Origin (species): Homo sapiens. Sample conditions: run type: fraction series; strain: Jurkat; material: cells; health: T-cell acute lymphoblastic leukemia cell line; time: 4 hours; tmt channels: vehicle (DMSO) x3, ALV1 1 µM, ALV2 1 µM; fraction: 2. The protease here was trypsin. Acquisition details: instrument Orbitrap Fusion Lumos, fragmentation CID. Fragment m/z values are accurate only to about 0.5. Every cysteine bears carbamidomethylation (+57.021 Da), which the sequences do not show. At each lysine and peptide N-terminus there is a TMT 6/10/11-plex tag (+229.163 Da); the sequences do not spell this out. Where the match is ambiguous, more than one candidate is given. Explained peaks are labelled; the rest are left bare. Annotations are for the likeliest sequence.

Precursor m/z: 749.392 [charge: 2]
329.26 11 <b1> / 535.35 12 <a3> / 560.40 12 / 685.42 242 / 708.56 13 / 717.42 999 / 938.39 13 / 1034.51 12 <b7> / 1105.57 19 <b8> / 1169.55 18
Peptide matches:
1) VAYM[Oxidation]NPIAM[Oxidation]AR, good, 90%
PTMs: oxidation on M4 and oxidation on M9; Theoretical neutral mass: 1496.7682 Da; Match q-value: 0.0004; Order not shown by the fragments: A2-I7, M9-R11